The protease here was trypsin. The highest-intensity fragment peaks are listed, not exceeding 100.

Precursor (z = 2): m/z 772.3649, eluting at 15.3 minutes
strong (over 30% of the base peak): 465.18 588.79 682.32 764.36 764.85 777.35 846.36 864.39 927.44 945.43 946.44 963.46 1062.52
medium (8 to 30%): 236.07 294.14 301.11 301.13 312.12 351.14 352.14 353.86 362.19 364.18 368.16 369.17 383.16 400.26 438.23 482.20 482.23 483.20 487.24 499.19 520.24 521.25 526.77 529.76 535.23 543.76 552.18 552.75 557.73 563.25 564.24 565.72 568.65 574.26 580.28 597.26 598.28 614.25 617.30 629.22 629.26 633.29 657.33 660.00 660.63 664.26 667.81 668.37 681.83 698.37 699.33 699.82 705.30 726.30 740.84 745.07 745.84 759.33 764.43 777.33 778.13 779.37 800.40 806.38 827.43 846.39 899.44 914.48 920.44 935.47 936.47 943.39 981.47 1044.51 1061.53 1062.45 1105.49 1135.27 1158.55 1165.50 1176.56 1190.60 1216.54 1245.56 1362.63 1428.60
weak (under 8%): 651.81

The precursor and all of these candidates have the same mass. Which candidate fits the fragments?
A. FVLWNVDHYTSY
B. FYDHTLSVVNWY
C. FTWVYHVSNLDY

B, sequence FYDHTLSVVNWY. b and y ions that find a matching peak: 2 for A, 13 for B and 2 for C.

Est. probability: 99%
Assignments:
y2 368.16
y3-NH3 465.18
y3 482.20
b8++ 482.23
y4-NH3 564.24
b10-NH3++ 580.28
b10++ 588.79
y10++ 617.30
b5 664.26
b11++ 681.83
b11++ isotope 682.32
b6 777.35
b7-H2O 846.39
b7 864.39
b8-H2O 945.43
b8 963.46
b9-H2O 1044.51
b9 1062.52
b10-H2O 1158.55
b10 1176.56
y10-NH3 1216.54
b11 1362.63